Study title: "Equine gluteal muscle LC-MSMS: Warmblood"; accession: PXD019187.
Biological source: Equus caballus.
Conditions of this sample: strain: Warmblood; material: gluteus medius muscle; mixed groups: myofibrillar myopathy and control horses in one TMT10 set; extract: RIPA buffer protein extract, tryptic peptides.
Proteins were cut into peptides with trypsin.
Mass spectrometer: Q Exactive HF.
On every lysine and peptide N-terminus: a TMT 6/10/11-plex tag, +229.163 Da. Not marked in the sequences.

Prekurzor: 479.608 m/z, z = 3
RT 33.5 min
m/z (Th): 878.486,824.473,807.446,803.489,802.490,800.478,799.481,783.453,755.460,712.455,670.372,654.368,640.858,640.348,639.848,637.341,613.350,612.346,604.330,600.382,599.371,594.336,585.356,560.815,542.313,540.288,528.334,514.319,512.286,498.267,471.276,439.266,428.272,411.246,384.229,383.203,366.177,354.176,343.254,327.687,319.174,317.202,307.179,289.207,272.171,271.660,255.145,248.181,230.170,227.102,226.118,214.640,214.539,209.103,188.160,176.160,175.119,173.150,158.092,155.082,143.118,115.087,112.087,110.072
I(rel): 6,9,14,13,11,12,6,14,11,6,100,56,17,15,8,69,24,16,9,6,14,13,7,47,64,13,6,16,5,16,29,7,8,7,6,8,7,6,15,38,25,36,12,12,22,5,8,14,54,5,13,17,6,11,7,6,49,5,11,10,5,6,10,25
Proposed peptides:
1. SPGAAGLPERPR (99%)
PTMs: only the fixed ones
Molecular formula: C59[13C]4H106N19[15N]O18
Calculated monoisotopic mass: 1435.8099 Da
Intensity explained: 74%
Source protein: Junctophilin (JPH2, F6YGX0)
Neutral mass: 1435.802 Da
Fragment assignments:
m/z 112.087: R-NH3 immonium
m/z 155.082: PG internal
m/z 158.092: y1-NH3
m/z 175.119: y1
m/z 214.640: y3 2+
m/z 226.118: PGA internal
m/z 227.102: PE internal
m/z 230.170: whole tag
m/z 255.145: y2-NH3
m/z 272.171: y2
m/z 289.207: a1
m/z 317.202: b1
m/z 319.174: y5-NH3 2+
m/z 327.687: y5 2+
m/z 354.176: PGAAG internal
m/z 383.203: PER internal
m/z 384.229: y6 2+
m/z 411.246: y3-NH3
m/z 428.272: y3
m/z 471.276: b3
m/z 512.286: y10 2+
m/z 514.319: a4
m/z 540.288: y4-NH3
m/z 542.313: b4
m/z 560.815: y11 2+
m/z 585.356: a5
m/z 613.350: b5
m/z 637.341: y5-NH3
m/z 654.368: y5
m/z 670.372: b6
m/z 755.460: a7
m/z 783.453: b7
m/z 807.446: y7-NH3
m/z 824.473: y7
m/z 878.486: y8-NH3